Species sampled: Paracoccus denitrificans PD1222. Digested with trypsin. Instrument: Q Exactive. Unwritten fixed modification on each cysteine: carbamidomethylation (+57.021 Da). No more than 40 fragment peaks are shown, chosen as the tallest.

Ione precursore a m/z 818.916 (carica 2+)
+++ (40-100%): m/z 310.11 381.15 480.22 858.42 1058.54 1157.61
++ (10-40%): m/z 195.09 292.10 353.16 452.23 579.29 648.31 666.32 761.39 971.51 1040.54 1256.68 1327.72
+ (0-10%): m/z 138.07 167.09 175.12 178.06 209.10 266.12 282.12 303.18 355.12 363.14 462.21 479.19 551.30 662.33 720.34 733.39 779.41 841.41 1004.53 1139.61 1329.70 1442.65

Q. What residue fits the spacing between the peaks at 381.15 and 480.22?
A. That is a gap of 99.07, so it matches valine (V) (residue mass 99.07).

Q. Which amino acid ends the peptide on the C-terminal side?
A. It is arginine (R).

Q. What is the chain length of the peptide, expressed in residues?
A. 17 residues.

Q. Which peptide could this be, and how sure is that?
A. DGHAVVSLPGGCAIGAR (confidence 0.99)

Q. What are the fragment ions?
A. 167.09 [internal-GH-CO], 175.12 [y(1)], 195.09 [internal-GH], 209.10 [internal-HA], 266.12 [internal-GHA], 282.12 [a(3)], 292.10 [b(3)-H2O], 303.18 [y(3)], 310.11 [b(3)], 353.16 [a(4)], 363.14 [b(4)-H2O], 381.15 [b(4)], 452.23 [a(5)], 462.21 [b(5)-H2O], 480.22 [b(5)], 551.30 [a(6)], 579.29 [b(6)], 648.31 [b(7)-H2O], 666.32 [b(7)], 779.41 [b(8)], 841.41 [y(9)-NH3], 858.42 [y(9)], 971.51 [y(10)], 1058.54 [y(11)], 1139.61 [y(12)-H2O], 1157.61 [y(12)], 1256.68 [y(13)], 1327.72 [y(14)]

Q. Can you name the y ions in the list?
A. y1, y3, y9, y10, y11, y12, y13 and y14.